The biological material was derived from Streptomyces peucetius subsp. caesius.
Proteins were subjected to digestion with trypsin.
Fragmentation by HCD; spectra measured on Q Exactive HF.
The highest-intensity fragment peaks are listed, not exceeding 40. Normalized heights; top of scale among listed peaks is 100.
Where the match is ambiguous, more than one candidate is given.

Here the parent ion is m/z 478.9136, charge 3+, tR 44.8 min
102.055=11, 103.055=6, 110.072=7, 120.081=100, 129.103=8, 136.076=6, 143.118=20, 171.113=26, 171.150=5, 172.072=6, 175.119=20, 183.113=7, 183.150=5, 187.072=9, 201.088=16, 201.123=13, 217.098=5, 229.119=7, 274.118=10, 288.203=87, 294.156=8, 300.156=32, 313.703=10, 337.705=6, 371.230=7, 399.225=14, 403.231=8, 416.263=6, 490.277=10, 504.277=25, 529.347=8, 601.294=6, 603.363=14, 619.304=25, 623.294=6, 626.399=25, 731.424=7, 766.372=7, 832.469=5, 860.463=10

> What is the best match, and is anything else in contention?
VAEVVGNFDTDLR
Conf.: very strong, 99%
Could also be: none close

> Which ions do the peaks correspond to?
175.119 -> y1+, 288.203 -> y2+, 403.231 -> y3+, 504.277 -> y4+, 619.304 -> y5+, 766.372 -> y6+, 171.113 -> b2+, 300.156 -> b3+, 399.225 -> b4+, 601.294 -> y5-H2O+, 143.118 -> a2+, 371.230 -> a4+, 172.072 -> internal GN, 201.088 -> internal AE, 201.123 -> internal EV-CO, 229.119 -> internal EV, 102.055 -> immonium E, 120.081 -> immonium F

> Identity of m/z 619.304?
m/z 619.304 is assigned as y5+, that is, the last 5 residues (DTDLR), charge 1+.

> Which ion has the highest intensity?
The peak at m/z 120.081 is immonium F: the immonium ion of phenylalanine.